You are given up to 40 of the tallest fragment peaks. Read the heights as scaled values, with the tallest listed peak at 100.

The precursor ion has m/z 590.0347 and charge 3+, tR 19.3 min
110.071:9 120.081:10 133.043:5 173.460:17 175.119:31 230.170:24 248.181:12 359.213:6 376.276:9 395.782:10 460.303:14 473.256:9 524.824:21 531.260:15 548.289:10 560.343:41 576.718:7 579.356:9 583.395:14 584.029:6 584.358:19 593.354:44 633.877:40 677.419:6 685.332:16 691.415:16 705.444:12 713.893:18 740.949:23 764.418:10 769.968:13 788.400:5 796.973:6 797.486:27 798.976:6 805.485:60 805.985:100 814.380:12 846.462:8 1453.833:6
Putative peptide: (tmt)-ENINQK(tmt)PVVLR (99%)
Theoretical neutral mass: 1767.0772 Da
Mass error: +2.8 ppm
Share of listed intensity explained: 32%
Bonds covered: 6 of 10
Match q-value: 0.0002
From protein: DnaJ homolog subfamily C member 13 (DNAJC13, O75165)
Precursor neutral mass: 1767.082 Da
Order taken from the database: I3-K6, P7-V8
Identified fragments: 593.354 b6^2+ | 175.119 y1 | 797.486 b10^2+ | 230.170 cleaved tag | 740.949 b9^2+ | 584.358 parent-NH3^3+ | 691.415 b8^2+ | 583.395 y5 | 705.444 y10^2+ | 473.256 b2 | 359.213 b1 | 584.029 parent-H2O^3+

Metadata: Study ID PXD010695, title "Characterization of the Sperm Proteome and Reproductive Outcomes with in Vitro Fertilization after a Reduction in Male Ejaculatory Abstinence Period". The sample derives from Homo sapiens. Recorded for this sample: material: sperm from semen; clinical group: normal. Proteins were subjected to digestion with trypsin. Spectra were recorded on Orbitrap Fusion using HCD fragmentation.